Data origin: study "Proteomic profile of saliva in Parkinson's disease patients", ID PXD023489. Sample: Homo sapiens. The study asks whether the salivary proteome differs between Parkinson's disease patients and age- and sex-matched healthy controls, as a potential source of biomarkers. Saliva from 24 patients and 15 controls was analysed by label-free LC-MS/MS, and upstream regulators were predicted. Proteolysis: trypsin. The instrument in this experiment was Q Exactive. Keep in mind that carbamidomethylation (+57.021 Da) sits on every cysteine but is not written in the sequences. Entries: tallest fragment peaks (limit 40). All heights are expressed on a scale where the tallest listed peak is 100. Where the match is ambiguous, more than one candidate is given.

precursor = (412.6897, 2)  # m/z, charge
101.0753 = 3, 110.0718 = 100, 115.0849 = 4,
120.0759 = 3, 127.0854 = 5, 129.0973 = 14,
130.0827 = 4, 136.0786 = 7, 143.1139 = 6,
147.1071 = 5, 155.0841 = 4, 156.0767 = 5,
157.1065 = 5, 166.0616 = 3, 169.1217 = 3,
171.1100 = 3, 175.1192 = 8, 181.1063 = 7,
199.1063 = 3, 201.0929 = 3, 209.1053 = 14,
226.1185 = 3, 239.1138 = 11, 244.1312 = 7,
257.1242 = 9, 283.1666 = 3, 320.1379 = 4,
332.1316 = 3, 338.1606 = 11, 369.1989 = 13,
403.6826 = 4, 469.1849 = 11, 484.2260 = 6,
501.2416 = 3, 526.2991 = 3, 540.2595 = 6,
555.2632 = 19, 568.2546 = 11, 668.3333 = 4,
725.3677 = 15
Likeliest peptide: HAEMVHT 70%
Ion assignments: y2 (257.1242); b2 (209.1053); b4 (469.1849); b5 (568.2546); y2-H2O (239.1138); b3-H2O (320.1379); a2 (181.1063); a5 (540.2595); parent-H2O^2+ (403.6826); Imm-H (110.0718)